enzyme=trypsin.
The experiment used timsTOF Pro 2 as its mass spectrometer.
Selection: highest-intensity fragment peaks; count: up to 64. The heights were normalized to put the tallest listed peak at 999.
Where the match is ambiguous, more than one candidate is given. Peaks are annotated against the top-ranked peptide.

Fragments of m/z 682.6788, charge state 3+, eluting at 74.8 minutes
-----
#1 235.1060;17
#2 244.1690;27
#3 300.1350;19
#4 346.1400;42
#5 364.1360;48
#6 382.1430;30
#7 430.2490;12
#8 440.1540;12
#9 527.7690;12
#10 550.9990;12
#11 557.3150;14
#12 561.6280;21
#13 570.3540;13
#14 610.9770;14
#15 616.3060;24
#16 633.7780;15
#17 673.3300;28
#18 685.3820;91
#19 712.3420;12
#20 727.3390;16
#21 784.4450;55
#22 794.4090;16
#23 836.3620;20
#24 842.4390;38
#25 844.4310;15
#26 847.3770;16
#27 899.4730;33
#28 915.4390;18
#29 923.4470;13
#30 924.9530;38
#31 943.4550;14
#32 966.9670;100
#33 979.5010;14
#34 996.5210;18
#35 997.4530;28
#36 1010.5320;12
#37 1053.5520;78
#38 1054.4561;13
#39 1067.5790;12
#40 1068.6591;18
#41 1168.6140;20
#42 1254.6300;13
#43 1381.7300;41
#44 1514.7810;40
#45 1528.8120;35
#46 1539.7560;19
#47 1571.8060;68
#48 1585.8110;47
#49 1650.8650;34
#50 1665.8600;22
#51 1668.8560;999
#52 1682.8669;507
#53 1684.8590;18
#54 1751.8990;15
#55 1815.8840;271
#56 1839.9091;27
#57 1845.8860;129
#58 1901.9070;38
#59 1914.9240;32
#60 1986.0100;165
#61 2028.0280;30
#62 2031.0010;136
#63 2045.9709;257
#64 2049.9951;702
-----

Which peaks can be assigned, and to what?
244.1690 y2 +PK, 570.3540 y5 +VNL, 685.3820 y6 +D, 784.4450 y7 +V, 1010.5320 y9 +PE, 1067.5790 y10 +G, 1381.7300 y13 +KGE, 1528.8120 y14 +F, 1585.8110 y15 +G, 1682.8669 y16 +P, 561.6280 y16^3, 1845.8860 y17 +M[+31.9898], 923.4470 y17^2, 966.9670 y18^2 +S, 1665.8600 y16-NH3, 1914.9240 y18-H2O, 346.1400 b3-H2O, 616.3060 int(PGFKGE)

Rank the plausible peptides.
ISM[+31.9898]PGFKGEGPEVDVNLPK, 0.90